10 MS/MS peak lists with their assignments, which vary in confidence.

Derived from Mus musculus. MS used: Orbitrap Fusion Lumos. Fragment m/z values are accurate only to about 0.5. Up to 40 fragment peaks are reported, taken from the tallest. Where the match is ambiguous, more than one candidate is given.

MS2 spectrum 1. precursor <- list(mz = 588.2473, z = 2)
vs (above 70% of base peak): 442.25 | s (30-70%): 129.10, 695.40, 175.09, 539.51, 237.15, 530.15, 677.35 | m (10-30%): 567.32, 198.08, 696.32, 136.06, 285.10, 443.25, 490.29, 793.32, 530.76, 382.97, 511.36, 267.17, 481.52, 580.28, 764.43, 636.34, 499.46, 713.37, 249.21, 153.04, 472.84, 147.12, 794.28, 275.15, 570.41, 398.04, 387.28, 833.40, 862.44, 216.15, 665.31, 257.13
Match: KSS(ph)PSS(ph)PAVR
Estimated probability: 0.90
Competing matches: KSS(ph)PS(ph)SPAVR (0.05)
Positional isomers that this scan does not fully resolve.
PTMs: phosphorylation on S3 and phosphorylation on S6
From protein: Trafficking protein particle complex subunit 14 (Trappc14, Q3UTZ3)
Organism: Mus musculus
Residues the ladder does not order: K1-S2, P7-V9
Identified fragments for the first candidate: 175.09 (y1+); 198.08 (b2-H2O+); 216.15 (b2+); 257.13 (y2-NH3+); 285.10 (b3-H3PO4+); 382.97 (b3+); 442.25 (y4+); 443.25 (y4+ isotope); 511.36 (y5-H3PO4+); 539.51 (precursor-H3PO4++); 567.32 (b5+); 695.40 (y7-H3PO4+); 696.32 (y6+); 793.32 (y7+); 794.28 (y7+ isotope); 862.44 (y8-H3PO4+)

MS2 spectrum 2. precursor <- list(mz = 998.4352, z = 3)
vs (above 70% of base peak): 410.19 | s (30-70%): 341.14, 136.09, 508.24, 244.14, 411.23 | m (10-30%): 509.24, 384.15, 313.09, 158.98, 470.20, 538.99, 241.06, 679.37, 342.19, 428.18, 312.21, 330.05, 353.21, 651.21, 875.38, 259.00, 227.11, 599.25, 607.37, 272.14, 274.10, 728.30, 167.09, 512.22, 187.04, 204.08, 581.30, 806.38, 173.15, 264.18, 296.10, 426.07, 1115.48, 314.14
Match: no peptide assigned

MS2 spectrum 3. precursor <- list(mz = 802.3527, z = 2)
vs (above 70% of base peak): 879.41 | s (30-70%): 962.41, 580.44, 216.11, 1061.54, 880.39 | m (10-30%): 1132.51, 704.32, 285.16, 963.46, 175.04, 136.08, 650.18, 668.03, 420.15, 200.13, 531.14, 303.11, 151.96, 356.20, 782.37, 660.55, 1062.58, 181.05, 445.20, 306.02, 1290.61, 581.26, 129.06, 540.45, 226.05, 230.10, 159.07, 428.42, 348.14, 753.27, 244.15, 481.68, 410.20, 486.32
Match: none found

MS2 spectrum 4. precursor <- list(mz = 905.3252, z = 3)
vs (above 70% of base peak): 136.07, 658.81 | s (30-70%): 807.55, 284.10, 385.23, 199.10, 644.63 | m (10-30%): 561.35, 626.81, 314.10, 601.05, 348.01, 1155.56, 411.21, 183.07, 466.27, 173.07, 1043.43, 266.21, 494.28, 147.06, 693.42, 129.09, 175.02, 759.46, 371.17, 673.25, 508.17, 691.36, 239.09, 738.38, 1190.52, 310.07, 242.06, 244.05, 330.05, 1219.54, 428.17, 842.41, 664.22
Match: no reliable match

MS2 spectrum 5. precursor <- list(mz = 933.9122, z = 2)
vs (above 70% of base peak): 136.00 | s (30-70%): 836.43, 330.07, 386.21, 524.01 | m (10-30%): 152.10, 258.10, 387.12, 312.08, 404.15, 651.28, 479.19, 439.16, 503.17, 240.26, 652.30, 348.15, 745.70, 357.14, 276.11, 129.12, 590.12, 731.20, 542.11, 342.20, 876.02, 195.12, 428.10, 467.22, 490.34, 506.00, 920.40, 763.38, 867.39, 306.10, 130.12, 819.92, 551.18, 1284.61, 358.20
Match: unassigned

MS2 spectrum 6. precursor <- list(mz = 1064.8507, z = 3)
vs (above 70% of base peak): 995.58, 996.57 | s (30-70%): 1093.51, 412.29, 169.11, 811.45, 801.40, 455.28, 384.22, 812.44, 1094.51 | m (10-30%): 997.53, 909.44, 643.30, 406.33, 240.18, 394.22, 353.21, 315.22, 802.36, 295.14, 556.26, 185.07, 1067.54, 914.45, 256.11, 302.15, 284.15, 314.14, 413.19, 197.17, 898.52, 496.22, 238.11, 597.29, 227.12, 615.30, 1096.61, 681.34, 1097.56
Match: none found

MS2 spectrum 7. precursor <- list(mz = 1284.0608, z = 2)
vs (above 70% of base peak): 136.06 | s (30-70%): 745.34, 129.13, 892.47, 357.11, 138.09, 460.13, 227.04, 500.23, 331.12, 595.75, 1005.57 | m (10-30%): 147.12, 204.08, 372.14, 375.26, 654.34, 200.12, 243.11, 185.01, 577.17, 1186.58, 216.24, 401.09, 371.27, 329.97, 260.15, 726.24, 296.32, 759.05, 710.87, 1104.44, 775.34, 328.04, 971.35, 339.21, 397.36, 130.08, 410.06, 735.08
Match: SKDEEADS(ph)DNYEVLFNLEELK
Estimated probability: 0.90
Competing matches: SKDEEADSDNY(ph)EVLFNLEELK (0.10)
Positional isomers that this scan does not fully resolve.
PTMs: phosphorylation on S8
From protein: Prolyl endopeptidase-like (Prepl, Q8C167)
Organism: Mus musculus
Residues the ladder does not order: S1-K2, E5-D7, S8-V13, N16-E19
Identified fragments for the first candidate: 129.13 (y1-H2O+); 136.06 (immonium Y); 147.12 (y1+); 216.24 (b2+); 243.11 (y2-NH3+); 260.15 (y2+); 331.12 (b3+); 371.27 (y3-H2O+); 372.14 (y3-NH3+); 460.13 (b4+); 500.23 (y4-H2O+); 745.34 (y6+); 775.34 (b7+); 892.47 (y7+); 1005.57 (y8+)

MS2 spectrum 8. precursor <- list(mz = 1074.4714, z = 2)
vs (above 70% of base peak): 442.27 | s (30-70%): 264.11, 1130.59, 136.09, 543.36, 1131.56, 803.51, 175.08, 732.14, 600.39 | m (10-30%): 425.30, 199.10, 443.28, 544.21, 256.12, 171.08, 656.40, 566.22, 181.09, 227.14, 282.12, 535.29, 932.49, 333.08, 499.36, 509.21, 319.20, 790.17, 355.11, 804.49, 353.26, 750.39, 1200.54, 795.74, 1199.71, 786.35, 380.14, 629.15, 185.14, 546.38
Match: DSAPTT(ph)PTS(ph)PTEFLTPGLR
Estimated probability: 0.35
Competing matches: DS(ph)APTTPTS(ph)PTEFLTPGLR (0.25); DSAPT(ph)TPTS(ph)PTEFLTPGLR (0.10); DS(ph)APTT(ph)PTSPTEFLTPGLR (0.10)
Positional isomers that this scan does not fully resolve.
From protein: Sacsin (Sacs, Q9JLC8)
Organism: Mus musculus
Identified fragments for the first candidate: 175.08 (y1+ or a2+); 185.14 (b2-H2O+); 256.12 (b3-H2O+); 353.26 (b4-H2O+); 425.30 (y4-NH3+); 442.27 (y4+); 443.28 (y4+ isotope); 543.36 (y5+); 544.21 (y5+ isotope); 600.39 (y11-H3PO4++); 656.40 (y6+); 750.39 (b7+); 786.35 (y7-NH3+); 790.17 (y14-H3PO4++); 803.51 (y7+); 804.49 (y7+ isotope); 932.49 (y8+); 1130.59 (y10+); 1131.56 (y10+ isotope); 1199.71 (y11-H3PO4+)

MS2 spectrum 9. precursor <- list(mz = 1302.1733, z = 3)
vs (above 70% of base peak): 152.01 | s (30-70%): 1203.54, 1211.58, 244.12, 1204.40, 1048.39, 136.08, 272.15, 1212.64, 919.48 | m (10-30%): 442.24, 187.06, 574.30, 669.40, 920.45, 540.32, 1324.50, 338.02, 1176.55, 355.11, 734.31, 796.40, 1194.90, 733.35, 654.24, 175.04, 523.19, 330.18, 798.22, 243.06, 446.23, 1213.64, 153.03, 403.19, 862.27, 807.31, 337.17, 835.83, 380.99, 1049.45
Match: no peptide assigned

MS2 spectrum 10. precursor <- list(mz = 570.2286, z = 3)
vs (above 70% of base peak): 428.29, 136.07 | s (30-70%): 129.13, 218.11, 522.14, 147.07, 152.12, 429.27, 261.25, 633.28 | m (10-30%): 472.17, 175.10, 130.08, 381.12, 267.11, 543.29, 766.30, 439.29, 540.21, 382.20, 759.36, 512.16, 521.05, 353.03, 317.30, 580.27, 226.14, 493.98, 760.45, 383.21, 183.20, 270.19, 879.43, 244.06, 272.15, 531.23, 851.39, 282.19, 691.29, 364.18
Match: HEDGTQS(ph)DSEDPLAK
Estimated probability: 0.90
Competing matches: HEDGTQSDS(ph)EDPLAK (0.10)
Positional isomers that this scan does not fully resolve.
PTMs: phosphorylation on S7
From protein: Centrosomal protein of 170 kDa protein B (Cep170b, Q80U49)
Organism: Mus musculus
Residues the ladder does not order: H1-E2, D3-G4, Q6-D8, S9-E10, P12-L13
Identified fragments for the first candidate: 129.13 (y1-H2O+); 147.07 (y1+); 218.11 (y2+); 267.11 (b2+); 272.15 (y5++); 364.18 (b3-H2O+); 428.29 (y4+); 429.27 (y4+ isotope); 439.29 (b4+); 522.14 (b5-H2O+); 540.21 (b5+); 543.29 (y5+); 759.36 (y7+)